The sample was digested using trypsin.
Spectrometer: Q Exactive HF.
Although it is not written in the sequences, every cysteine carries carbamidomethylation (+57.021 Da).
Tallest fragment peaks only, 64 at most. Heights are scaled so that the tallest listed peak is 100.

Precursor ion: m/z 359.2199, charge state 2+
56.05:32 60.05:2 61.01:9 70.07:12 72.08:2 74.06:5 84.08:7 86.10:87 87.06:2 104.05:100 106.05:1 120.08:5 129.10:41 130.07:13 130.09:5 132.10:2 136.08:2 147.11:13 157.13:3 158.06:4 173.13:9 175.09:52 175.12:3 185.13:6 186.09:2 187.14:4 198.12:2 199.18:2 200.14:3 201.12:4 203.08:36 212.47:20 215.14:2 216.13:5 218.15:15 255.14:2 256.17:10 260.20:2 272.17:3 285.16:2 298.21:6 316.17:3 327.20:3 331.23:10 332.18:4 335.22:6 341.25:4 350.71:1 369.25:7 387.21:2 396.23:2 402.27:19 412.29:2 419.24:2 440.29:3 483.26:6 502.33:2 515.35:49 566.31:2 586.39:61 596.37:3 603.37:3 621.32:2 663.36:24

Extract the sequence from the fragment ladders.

The precursor is at m/z 359.2199, its charge is 2+, and its neutral mass is 716.425 Da.

Beginning at water plus a proton (19.018), read the y ions from the C-terminus:
y1 147.11: +128.09 = K
y2 218.15: +71.04 = A
y3 331.23: +113.08 = L/I
y4 402.27: +71.04 = A
y5 515.35: +113.08 = L/I
y6 586.39: +71.04 = A
How far from the last y ion to MH+? 131.04 = M

b ladder as read from the N-terminus, with a proton (1.007) as the base:
b2 203.08: +202.07 = a gap (could be A + M, or D + S, in either order)
b3 316.17: +113.09 = L/I
b4 387.21: +71.04 = A
Final b -> MH+ less water: 312.21 = maybe R + R

The matched peptide is MALALAK, calculated mass 716.425 Da. The ladders do not distinguish L from I.

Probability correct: 99%
Identified fragments: 147.11 -> y1; 218.15 -> y2; 331.23 -> y3; 402.27 -> y4; 515.35 -> y5; 586.39 -> y6; 203.08 -> b2; 316.17 -> b3; 387.21 -> b4; 129.10 -> y1-H2O; 130.09 -> y1-NH3; 200.14 -> y2-H2O; 201.12 -> y2-NH3; 175.09 -> a2; 350.71 -> precursor-NH3++; 157.13 -> internal-AL-CO; 185.13 -> internal-AL; 256.17 -> internal-ALA; 298.21 -> internal-LAL; 369.25 -> internal-ALAL; 84.08 -> Imm-K-NH3; 86.10 -> Imm-L/I; 104.05 -> Imm-M